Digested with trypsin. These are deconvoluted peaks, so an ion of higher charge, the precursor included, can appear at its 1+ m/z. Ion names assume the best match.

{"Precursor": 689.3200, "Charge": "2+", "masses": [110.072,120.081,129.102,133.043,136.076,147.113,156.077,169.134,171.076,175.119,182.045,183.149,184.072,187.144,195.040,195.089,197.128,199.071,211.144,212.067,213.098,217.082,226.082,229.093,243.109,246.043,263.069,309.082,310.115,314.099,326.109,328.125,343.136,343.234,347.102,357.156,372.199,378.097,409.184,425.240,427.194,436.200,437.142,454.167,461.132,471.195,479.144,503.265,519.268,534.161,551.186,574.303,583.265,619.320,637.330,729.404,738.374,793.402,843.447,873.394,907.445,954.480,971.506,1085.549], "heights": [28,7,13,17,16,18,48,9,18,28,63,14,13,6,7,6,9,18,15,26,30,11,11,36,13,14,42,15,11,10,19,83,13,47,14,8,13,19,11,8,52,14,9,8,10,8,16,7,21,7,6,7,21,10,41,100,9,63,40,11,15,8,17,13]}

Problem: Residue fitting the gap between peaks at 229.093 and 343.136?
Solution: That is a gap of 114.043, so it matches asparagine (N) (residue mass 114.043).

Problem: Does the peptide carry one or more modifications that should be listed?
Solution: Yes. Present: oxidation on M10.

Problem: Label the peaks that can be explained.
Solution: {"y6-CH4SO": 729.40, "y6": 793.40, "y7-CH4SO": 843.45, "b2": 229.09, "y1": 175.12, "b2-NH3": 212.07, "y4-CH4SO": 519.27, "y4": 583.27, "b3-NH3": 326.11, "y8-CH4SO": 971.51, "y7": 907.45, "y3": 436.20, "y3-CH4SO": 372.20, "y9-CH4SO": 1085.55, "b3": 343.14, "b4-NH3": 454.17, "b4": 471.20, "immonium F": 120.08}

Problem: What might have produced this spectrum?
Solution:
1. NNNQNPLFNM[Oxidation]R - firm

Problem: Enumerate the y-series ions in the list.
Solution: y1, y3, y4, y6 and y7.

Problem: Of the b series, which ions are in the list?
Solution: b2, b3 and b4.